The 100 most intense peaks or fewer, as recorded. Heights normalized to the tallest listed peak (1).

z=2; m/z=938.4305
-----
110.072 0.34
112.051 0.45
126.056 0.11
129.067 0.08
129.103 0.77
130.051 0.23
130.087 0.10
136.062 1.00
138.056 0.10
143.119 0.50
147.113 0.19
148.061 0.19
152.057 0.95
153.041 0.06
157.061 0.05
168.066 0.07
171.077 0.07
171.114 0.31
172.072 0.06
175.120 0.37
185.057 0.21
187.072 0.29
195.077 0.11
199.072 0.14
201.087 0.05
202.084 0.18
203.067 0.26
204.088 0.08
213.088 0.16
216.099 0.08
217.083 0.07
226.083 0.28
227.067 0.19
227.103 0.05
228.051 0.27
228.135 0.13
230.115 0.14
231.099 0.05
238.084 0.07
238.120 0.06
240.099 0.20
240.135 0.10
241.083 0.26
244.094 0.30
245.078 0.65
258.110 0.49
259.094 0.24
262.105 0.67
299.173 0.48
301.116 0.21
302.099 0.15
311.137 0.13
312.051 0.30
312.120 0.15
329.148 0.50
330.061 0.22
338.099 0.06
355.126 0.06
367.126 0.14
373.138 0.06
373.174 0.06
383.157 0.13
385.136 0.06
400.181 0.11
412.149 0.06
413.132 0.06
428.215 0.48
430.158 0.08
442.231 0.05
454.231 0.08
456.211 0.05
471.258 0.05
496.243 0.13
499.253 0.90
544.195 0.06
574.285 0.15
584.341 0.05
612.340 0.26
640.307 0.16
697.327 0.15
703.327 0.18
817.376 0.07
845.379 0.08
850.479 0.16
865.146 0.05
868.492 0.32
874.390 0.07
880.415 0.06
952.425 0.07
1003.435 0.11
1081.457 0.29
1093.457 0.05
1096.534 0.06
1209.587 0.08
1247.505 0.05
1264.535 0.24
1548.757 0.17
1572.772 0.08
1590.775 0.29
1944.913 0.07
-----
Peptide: AVQEAIKQSTEENGENE [99%]
Chemical formula: C75H122N22O34; Precursor error: -1.6 ppm; Bond coverage: 8 of 16; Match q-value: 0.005; Protein match: Uncharacterized protein (A0A913X9C8); Residues: 151-167; Species: Exaiptasia diaphana; Neutral mass: 1874.846 Da; Residues whose order the peaks leave open: A1-V2, K7-Q8, S9-E15
Ion assignments: y1-H2O = 130.051, a2 = 143.119, y1 = 148.061, b2 = 171.114, y2-H2O = 244.094, y2-NH3 = 245.078, y2 = 262.105, b3 = 299.173, internal-ENG = 301.116, internal-QEA-H2O = 311.137, internal-QEA = 329.148, y3-H2O = 373.138, b4 = 428.215, y4-H2O = 430.158, internal-QEAI = 442.231, a5 = 471.258, b5 = 499.253, a6 = 584.341, b6 = 612.340, b8-H2O = 850.479, b8 = 868.492, y11-NH3 = 1247.505, y11 = 1264.535

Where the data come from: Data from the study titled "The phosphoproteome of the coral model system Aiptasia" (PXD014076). Organism: Exaiptasia diaphana. Experimental condition: material: whole anemones; extract: TiO2 phosphopeptide enrichment after high pH fractionation. Peptides were generated by digestion with trypsin. Multiply charged fragments may be listed at their singly charged m/z, since the data were charge-deconvoluted.